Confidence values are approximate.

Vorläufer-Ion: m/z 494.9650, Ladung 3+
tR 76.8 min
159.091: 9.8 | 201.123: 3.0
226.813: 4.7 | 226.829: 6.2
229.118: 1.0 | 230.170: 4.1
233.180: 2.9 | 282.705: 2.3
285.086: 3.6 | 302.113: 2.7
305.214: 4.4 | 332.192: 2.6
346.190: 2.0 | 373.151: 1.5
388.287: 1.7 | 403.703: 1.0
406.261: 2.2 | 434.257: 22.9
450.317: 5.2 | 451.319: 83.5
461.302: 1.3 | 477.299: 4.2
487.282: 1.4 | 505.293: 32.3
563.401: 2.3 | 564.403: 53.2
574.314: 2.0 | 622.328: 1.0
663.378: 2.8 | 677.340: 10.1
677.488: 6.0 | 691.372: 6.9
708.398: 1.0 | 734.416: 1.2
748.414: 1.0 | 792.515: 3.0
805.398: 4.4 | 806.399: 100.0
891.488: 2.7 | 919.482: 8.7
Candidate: (tmtpro)-EAWDIIK(tmtpro) (almost certain, 99%)
Modifications: a TMTpro tag on the N-terminus and a TMTpro tag on K7 | Monoisotopic mass: 1481.8739 Da | Error: -0.5 ppm | Bonds covered: 6 of 6 | Protein: Acyl-coenzyme A dehydrogenase (Bd2174, Q6ML47) | Location: 165-171 | Taxon: Bdellovibrio bacteriovorus | Precursor neutral mass: 1481.873 Da | Residues whose order the peaks leave open: none
What each peak is:
806.399	b4
451.319	y1
564.403	y2
505.293	b2
434.257	b1
159.091	imm(W)
919.482	b5
691.372	b3
677.488	y3
305.214	cleaved tag
477.299	a2
201.123	int(DI-CO)
792.515	y4
663.378	a3
891.488	a5
302.113	int(WD)
282.705	y2++
406.261	a1
373.151	int(AWD)
487.282	b2-H2O
229.118	int(DI)

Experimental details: The sample originates from Bdellovibrio bacteriovorus HD100. Digest: trypsin. The instrument was Orbitrap Fusion Lumos.